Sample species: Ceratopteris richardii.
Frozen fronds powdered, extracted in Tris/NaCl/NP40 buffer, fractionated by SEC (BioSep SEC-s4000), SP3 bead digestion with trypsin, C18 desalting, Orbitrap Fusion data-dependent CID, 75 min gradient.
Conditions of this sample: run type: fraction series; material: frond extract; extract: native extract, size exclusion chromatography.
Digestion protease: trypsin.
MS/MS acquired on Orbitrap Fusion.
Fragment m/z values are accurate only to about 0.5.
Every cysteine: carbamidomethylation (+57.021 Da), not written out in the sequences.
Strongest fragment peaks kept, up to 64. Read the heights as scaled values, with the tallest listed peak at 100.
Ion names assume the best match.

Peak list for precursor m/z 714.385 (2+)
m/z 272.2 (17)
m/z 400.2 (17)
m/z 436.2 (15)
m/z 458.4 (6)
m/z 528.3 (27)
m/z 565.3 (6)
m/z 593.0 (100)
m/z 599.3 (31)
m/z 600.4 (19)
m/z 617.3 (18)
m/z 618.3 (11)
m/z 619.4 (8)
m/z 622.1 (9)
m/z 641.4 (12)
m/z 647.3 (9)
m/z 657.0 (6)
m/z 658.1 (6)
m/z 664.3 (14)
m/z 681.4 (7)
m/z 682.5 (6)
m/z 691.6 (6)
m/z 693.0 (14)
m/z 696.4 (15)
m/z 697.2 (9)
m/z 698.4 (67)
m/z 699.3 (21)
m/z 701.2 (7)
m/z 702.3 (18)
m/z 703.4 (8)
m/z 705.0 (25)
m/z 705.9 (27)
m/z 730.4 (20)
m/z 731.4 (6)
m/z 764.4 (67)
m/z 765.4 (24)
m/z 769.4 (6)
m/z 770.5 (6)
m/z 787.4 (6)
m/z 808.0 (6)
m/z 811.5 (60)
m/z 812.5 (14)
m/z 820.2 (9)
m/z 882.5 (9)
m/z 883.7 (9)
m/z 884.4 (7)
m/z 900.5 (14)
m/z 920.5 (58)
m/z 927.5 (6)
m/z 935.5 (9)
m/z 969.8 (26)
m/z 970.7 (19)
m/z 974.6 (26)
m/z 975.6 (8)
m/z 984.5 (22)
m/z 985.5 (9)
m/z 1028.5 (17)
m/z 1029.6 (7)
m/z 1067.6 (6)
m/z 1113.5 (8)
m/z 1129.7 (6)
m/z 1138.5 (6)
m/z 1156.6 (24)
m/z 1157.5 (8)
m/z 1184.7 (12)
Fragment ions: 272.2 is y2; 400.2 is y3; 528.3 is y4; 641.4 is y5; 698.4 is y6; 811.5 is y7; 974.6 is y8; 1184.7 is y10; 593.0 is y10 2+; 617.3 is b5; 730.4 is b6; 787.4 is b7; 900.5 is b8; 1028.5 is b9; 1156.6 is b10; 681.4 is y6-NH3; 436.2 is b4-H2O; 599.3 is b5-H2O; 769.4 is b7-H2O; 882.5 is b8-H2O; 1138.5 is b10-H2O; 699.3 is y6 isotope; 731.4 is b6 isotope; 812.5 is y7 isotope; 975.6 is y8 isotope; 1029.6 is b9 isotope; 1157.5 is b10 isotope
Shortlist: {"ENPLYLGLQQPR": 0.99}
Formula: C64H102N18O19; Monoisotopic mass: 1426.7569 Da; Explained intensity: 52%; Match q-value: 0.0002; Protein match: Malic enzyme (KP509_22G025900, A0A8T2S3G5); Taxon: Ceratopteris richardii; Measured neutral mass: 1426.755 Da